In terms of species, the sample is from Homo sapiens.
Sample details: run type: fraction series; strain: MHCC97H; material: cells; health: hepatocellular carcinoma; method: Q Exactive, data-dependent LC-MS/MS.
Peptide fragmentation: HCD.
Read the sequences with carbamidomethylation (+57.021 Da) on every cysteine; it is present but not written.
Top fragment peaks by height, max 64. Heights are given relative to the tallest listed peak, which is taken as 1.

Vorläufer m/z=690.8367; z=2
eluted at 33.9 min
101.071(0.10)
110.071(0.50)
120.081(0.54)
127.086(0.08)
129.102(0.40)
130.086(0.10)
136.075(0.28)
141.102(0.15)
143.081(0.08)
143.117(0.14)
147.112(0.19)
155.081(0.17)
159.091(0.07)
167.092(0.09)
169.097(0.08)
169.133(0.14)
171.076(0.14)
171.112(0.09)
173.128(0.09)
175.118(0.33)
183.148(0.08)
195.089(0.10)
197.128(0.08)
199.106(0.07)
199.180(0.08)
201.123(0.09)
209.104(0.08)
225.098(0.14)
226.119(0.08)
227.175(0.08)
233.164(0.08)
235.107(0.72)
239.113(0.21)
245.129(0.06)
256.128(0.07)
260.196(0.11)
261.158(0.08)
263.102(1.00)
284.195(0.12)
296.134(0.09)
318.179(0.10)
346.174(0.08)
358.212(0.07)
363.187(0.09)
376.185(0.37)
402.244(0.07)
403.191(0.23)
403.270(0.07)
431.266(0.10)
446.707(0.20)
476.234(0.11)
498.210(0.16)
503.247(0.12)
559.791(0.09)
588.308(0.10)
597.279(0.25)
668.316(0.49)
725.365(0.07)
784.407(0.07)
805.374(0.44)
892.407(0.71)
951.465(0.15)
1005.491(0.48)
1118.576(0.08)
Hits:
1. DFILSHAVYCR (0.99)
PTMs: only the fixed ones
Calculated mass: 1379.6656 Da
Measured neutral mass: 1379.659 Da
Fragment annotation:
  263.102 b2
  235.107 a2
  892.407 y7
  120.081 imm(F)
  110.071 imm(H)
  668.316 y5
  1005.491 y8
  805.374 y6
  376.185 b3
  175.118 y1
  136.075 imm(Y)
  597.279 y4
  403.191 y6^2+
  446.707 y7^2+
  498.210 y3
  225.098 internal-SH
  143.117 internal-AV-CO
  503.247 y8^2+
  173.128 internal-LS-CO
  559.791 y9^2+
  296.134 internal-SHA
  171.112 internal-AV
  201.123 internal-LS
  261.158 internal-FI
  199.180 internal-IL-CO
  1118.576 y9
  209.104 internal-HA
  227.175 internal-IL
  233.164 internal-FI-CO